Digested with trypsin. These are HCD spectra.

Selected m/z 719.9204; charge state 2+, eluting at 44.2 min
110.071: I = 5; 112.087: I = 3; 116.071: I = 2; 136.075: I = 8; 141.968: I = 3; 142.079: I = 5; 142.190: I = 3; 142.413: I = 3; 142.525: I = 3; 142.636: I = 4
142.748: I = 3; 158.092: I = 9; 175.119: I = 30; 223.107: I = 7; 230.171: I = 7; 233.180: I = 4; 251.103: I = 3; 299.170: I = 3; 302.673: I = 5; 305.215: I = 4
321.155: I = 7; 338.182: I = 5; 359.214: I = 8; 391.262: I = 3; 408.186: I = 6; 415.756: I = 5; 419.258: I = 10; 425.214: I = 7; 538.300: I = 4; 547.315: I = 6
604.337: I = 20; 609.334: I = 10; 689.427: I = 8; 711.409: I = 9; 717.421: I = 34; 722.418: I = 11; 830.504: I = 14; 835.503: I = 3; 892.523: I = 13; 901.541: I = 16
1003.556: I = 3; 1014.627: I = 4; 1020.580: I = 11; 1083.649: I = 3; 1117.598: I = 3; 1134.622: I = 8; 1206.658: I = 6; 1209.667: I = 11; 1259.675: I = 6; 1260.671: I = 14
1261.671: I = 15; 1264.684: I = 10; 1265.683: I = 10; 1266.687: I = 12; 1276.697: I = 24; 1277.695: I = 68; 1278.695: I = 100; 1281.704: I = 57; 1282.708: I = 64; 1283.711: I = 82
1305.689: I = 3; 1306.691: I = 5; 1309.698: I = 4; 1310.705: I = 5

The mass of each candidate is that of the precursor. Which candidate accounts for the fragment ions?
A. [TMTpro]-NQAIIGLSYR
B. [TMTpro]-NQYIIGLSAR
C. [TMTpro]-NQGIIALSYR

Answer: C, [TMTpro]-NQGIIALSYR.

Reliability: 0.99
Ions assigned:
- 112.087: imm(R-17)
- 136.075: imm(Y)
- 158.092: y1-17
- 175.119: y1
- 299.170: int QGI
- 305.215: cleaved tag
- 321.155: y2-17
- 338.182: y2
- 391.262: a1
- 408.186: y3-17
- 419.258: b1
- 425.214: y3
- 538.300: y4
- 547.315: b2
- 604.337: b3
- 609.334: y5
- 689.427: a4
- 711.409: p-17^2+
- 717.421: b4
- 722.418: y6
- 830.504: b5
- 835.503: y7
- 892.523: y8
- 901.541: b6
- 1003.556: y9-17
- 1014.627: b7
- 1020.580: y9
- 1083.649: b8-18